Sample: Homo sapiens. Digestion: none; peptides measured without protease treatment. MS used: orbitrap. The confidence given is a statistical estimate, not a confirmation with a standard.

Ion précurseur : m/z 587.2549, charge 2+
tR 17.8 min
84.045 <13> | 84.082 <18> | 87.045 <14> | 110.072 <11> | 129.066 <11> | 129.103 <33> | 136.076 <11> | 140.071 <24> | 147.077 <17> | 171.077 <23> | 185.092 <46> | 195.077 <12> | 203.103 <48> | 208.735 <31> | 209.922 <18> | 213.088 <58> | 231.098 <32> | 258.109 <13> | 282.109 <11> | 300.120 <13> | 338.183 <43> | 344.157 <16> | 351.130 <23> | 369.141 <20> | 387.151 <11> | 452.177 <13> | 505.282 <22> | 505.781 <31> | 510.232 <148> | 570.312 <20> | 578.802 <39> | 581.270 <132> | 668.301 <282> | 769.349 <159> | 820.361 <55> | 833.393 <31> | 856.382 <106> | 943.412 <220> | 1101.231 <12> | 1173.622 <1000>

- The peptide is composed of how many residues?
  Residues: 11.

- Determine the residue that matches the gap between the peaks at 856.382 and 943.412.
  The difference is 87.030, which corresponds to serine (S), residue mass 87.032.

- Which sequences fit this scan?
  ETSSTSAGDRY [confident, 99%]

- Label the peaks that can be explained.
  338.18: y2 +RY | 510.23: y4 +GD | 581.27: y5 +A | 668.30: y6 +S | 769.35: y7 +T | 856.38: y8 +S | 943.41: y9 +S | 231.10: b2 +ET | 213.09: b2-H2O | 300.12: b3-H2O | 387.15: b4-H2O | 203.10: a2 | 129.07: int. AG | 84.05: immonium E-H2O | 136.08: immonium Y